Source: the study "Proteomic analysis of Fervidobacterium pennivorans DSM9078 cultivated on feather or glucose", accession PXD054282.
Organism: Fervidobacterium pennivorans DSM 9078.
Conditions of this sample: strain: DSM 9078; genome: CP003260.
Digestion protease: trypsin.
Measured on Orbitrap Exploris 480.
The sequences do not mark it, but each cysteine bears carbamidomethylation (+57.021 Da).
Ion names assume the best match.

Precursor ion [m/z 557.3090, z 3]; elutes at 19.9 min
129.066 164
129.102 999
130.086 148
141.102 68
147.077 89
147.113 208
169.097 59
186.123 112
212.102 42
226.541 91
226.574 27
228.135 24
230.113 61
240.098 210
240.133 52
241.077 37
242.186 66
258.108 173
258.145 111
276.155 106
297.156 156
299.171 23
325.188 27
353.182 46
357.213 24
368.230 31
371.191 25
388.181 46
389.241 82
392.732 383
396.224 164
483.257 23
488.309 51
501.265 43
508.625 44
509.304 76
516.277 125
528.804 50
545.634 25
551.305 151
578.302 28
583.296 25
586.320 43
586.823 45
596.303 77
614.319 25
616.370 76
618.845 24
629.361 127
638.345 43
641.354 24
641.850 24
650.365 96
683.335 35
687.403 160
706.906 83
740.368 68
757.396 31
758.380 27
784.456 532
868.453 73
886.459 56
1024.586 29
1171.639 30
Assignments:
147.113  y1 +K
276.155  y2 +E
389.241  y3 +I
488.309  y4 +V
616.370  y5 +Q
687.403  y6 +A
784.456  y7 +P
392.732  y7 2+
528.804  y10 2+ +SGK
1171.639  y11 +D
586.320  y11 2+
650.365  y12 2+ +K
706.906  y13 2+ +L
258.108  b2 +EQ
371.191  b3 +L
614.319  b5 +KD
758.380  b7 +SG
886.459  b8 +K
641.354  b12 2+
129.102  y1-H2O
130.086  y1-NH3
258.145  y2-H2O
641.850  y12-NH3 2+
240.098  b2-H2O
353.182  b3-H2O
596.303  b5-H2O
683.335  b6-H2O
740.368  b7-H2O
868.453  b8-H2O
483.257  b9-H2O 2+
583.296  b11-NH3 2+
230.113  a2
551.305  precursor-H2O 3+
141.102  internal-PA-CO
169.097  internal-PA
186.123  internal-GK
228.135  internal-QV
242.186  internal-LK
297.156  internal-PAQ
299.171  internal-AQV
357.213  internal-LKD
388.181  internal-KDSG
396.224  internal-PAQV
509.304  internal-PAQVI
586.823  y11 2+ isotope
Peptide candidates:
#1 EQLKDSGKPAQVIEK (99%)
Modified residues: none; Molecular formula: C72H124N20O25; Precursor mass error: +0.3 ppm; Matched intensity: 83%; Backbone bonds with an ion: 12 of 14; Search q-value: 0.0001; From protein: Elongation factor Ts (tsf, H9UB54); Position in protein: 128-142; Neutral mass: 1668.905 Da; Stretches of unproven order: E1-Q2, S6-G7